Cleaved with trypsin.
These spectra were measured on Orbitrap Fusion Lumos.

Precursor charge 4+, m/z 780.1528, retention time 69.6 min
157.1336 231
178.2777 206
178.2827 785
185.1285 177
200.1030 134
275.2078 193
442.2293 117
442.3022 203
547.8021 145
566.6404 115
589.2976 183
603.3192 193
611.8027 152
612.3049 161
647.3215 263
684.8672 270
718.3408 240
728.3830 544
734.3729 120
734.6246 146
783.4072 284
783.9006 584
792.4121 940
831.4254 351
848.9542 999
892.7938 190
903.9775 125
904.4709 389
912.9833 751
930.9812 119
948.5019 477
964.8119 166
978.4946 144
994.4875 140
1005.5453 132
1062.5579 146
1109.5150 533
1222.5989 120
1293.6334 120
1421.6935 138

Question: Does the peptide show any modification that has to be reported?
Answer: No.

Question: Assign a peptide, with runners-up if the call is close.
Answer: ALEQFELYDLAQIQSPVHVFNGLDDKK, 0.99

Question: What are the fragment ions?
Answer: 848.9542 y_15²⁺, 792.4121 y_14²⁺, 912.9833 y_16²⁺, 783.9006 y_14-NH3²⁺, 728.3830 y_13²⁺, 1109.5150 b_9, 948.5019 y_17²⁺, 904.4709 y_16-NH3²⁺, 831.4254 b_7, 783.4072 y_14-H2O²⁺, 684.8672 y_12²⁺, 718.3408 b_6, 157.1336 a_2, 275.2078 y_2, 892.7938 y_23³⁺, 589.2976 b_5, 185.1285 b_2, 1062.5579 y_19²⁺, 978.4946 y_25³⁺, 994.4875 b_8, 1421.6935 b_12, 200.1030 int AQ, 903.9775 y_16-H2O²⁺, 1293.6334 b_11, 1222.5989 b_10, 442.2293 b_4

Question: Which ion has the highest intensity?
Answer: m/z 848.9542 represents y_15²⁺, namely the last 15 residues (IQSPVHVFNGLDDKK), charge 2+.